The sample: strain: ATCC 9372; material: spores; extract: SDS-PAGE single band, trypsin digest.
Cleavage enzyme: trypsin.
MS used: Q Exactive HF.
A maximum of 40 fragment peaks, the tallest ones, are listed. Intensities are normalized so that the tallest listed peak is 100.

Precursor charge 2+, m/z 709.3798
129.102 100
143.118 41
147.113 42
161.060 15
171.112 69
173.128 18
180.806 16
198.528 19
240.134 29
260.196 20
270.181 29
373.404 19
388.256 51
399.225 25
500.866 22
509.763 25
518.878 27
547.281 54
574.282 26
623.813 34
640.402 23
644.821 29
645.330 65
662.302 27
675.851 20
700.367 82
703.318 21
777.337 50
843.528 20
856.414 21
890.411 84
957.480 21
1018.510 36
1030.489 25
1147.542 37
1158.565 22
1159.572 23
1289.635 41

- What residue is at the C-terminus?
  Lysine (K)

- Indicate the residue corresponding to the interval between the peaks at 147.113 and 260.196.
  They sit 113.083 apart, and that matches leucine or isoleucine (L/I) (residue mass 113.084).

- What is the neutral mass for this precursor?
  Take the m/z, subtract 1.00728, multiply what remains by 2, and you get 1416.745 Da.

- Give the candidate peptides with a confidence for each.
  #1 KTDDDKLVDGAIK (99%)

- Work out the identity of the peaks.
    147.113 y1
  260.196 y2
  388.256 y4
  843.528 y8
  1289.635 y12
  645.330 y12^2
  703.318 b6
  1030.489 b9
  1158.565 b11
  129.102 y1-H2O
  700.367 parent-H2O^2
  1159.572 b11 M+1

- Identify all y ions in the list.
  y1, y2, y4, y8 and y12.

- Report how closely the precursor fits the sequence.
  Calculated m/z: 709.3803; error: -0.7 ppm.